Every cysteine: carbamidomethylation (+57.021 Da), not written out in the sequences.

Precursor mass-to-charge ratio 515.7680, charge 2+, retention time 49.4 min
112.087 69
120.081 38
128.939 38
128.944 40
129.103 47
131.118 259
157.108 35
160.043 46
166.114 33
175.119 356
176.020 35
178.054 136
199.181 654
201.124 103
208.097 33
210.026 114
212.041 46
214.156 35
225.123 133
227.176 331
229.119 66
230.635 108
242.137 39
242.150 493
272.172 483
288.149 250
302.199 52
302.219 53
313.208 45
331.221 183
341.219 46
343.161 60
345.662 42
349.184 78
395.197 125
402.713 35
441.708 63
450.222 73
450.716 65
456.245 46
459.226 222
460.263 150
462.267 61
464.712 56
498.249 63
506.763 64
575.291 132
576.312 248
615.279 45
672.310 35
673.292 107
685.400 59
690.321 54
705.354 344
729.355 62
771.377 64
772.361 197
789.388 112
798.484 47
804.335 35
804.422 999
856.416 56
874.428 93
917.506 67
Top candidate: LQVDDERR (0.99)
Error: +1.1 ppm
Matched intensity: 39%
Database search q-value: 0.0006
Order not shown by the fragments: none
Fragment ions: [(175.119, "y1"), (331.221, "y2"), (460.263, "y3"), (575.291, "y4"), (288.149, "y4 2+"), (690.321, "y5"), (345.662, "y5 2+"), (789.388, "y6"), (395.197, "y6 2+"), (459.226, "y7 2+"), (242.150, "b2"), (341.219, "b3"), (456.245, "b4"), (856.416, "b7"), (157.108, "y1-H2O"), (313.208, "y2-H2O"), (672.310, "y5-H2O"), (673.292, "y5-NH3"), (771.377, "y6-H2O"), (772.361, "y6-NH3"), (450.222, "y7-H2O 2+"), (450.716, "y7-NH3 2+"), (225.123, "b2-NH3"), (214.156, "a2"), (506.763, "precursor-H2O 2+"), (343.161, "int QVD"), (112.087, "imm(R-NH3)")]

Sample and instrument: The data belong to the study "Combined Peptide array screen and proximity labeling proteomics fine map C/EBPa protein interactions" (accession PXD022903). Biological source: Homo sapiens. Sample details: strain: NB4; material: cells; extract: neutravidin pulldown of biotinylated proteins; method: BioID, label-free DDA, Q Exactive HF-X. The peptides result from digestion with trypsin. Fragmented by HCD.